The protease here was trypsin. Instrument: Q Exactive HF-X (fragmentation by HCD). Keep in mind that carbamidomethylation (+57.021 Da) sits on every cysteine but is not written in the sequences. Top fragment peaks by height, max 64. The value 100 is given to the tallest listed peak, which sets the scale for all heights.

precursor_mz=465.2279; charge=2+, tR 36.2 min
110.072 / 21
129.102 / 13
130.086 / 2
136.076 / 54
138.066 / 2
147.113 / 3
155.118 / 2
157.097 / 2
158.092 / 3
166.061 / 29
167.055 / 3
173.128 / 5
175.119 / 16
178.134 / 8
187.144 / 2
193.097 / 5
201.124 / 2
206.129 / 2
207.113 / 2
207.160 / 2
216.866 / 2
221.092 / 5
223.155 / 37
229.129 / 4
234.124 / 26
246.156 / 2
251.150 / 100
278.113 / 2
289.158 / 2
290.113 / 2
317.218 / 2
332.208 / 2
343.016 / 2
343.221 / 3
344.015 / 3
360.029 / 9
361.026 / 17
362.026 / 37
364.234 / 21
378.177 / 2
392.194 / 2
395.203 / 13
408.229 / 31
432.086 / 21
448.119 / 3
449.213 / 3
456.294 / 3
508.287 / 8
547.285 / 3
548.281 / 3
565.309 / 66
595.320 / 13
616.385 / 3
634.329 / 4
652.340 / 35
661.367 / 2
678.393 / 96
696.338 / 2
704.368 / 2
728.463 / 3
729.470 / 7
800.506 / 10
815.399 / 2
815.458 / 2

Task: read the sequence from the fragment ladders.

Precursor m/z 465.2279, charge 2+, neutral mass 928.441 Da.

y series read C-terminus first; origin at water plus a proton (19.018):
y1 175.119: +156.101 = R
y3 395.203: +220.084 = maybe G + Y; order not shown
y4 508.287: +113.084 = L/I
y5 595.320: +87.033 = S
y6 652.340: +57.020 = G
y7 815.399: +163.059 = Y
End of the y ladder to MH+: 114.05 = possibly N, or G + G

What the steps support is <114.05>YGSL<220.084>R; they leave the rest open. L is written for L/I.

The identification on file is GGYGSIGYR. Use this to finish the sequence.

114.05 = GG (calculated 114.043)
220.084 = GY (calculated 220.085)
The whole peptide comes to 928.440 Da, against 928.441 measured.

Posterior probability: 99%
Fragment assignments: {"136.076": "imm(Y)", "652.340": "y6", "175.119": "y1", "595.320": "y5", "395.203": "y3", "508.287": "y4", "634.329": "y6-18", "158.092": "y1-17", "278.113": "b3", "378.177": "y3-17", "289.158": "y5-18^2+", "815.399": "y7"}